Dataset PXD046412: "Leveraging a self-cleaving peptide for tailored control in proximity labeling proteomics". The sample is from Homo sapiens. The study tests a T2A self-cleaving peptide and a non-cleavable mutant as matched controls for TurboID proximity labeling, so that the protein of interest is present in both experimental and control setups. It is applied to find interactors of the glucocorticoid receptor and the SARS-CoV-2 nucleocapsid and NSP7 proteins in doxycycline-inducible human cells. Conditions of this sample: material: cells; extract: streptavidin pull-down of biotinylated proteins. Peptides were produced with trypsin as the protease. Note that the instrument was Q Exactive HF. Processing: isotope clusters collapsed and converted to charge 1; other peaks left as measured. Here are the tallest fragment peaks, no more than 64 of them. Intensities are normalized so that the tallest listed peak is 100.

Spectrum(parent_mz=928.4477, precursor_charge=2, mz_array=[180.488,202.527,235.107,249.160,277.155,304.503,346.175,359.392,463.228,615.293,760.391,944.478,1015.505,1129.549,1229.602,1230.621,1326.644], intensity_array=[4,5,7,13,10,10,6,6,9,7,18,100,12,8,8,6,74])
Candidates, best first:
1. IYSFTDNAPSPSIGGSSR 0.90
PTMs: none | Elemental formula: C80H122N22O29 | Calculated mass: 1854.8748 Da | Precursor error: +3.3 ppm | Matched intensity: 60% | Bond coverage: 6 of 17 | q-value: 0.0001 | Protein: Zinc finger protein 609 (ZNF609, O15014) | Protein's organism: Homo sapiens
Peaks accounted for:
y5: 463.228
y8: 760.391
y10: 944.478
y11: 1015.505
y12: 1129.549
b2: 277.155
b3-H2O: 346.175
a2: 249.160
internal SF: 235.107